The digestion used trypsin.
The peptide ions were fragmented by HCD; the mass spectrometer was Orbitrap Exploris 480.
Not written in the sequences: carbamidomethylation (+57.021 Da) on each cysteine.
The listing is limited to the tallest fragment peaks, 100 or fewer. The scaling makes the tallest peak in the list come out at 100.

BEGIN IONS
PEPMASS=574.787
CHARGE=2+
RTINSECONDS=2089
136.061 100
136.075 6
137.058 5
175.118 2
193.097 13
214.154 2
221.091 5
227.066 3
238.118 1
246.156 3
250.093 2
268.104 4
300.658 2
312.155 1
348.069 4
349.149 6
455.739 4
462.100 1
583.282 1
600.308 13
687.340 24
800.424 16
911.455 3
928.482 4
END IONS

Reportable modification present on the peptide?
No modifications to list.

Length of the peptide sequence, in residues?
10 residues long.

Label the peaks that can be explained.
ion	m/z
imm Y	136.075
y1	175.118
a2	193.097
b2	221.091
y2	246.156
y5^2	300.658
b3	349.149
y8-H2O^2	455.739
y5-NH3	583.282
y5	600.308
y6	687.340
y7	800.424
y8-NH3	911.455
y8	928.482

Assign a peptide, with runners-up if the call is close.
GYQISPQEAR
Est. probability: 0.99